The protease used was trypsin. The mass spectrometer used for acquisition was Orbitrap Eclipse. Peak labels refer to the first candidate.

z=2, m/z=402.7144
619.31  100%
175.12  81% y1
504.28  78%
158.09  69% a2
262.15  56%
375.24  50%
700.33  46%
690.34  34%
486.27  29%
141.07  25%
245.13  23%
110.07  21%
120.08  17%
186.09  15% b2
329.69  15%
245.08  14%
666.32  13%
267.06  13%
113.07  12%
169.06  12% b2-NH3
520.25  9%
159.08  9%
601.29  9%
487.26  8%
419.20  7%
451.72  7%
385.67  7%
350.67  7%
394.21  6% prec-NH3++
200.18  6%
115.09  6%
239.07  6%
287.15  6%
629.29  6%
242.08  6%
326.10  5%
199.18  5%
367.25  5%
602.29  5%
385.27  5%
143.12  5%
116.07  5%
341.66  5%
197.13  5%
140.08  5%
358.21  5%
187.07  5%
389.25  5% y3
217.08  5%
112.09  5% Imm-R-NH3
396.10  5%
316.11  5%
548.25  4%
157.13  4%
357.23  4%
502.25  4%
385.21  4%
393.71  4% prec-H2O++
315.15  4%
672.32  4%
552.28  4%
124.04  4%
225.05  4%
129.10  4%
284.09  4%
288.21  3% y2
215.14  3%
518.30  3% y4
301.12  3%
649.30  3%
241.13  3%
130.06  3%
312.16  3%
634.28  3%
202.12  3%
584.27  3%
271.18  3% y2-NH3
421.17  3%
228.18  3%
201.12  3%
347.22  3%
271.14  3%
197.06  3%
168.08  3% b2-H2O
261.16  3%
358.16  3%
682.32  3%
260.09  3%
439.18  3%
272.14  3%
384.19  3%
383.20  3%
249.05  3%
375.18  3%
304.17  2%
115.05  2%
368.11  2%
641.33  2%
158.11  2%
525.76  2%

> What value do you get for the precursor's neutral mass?
From (m/z − 1.00728) × 2 we get 803.414 Da.

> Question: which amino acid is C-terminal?
That is arginine (R).

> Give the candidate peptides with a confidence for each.
QGTETIR
Posterior probability: 95%

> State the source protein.
Possible conserved transmembrane protein (Rv0513, O33358), residues 82 to 88.

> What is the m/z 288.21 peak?
The ion observed at m/z 288.21 is y2. It represents the last 2 residues (IR), charge 1+.

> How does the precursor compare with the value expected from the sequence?
Calc. m/z 402.7141, error +0.6 ppm.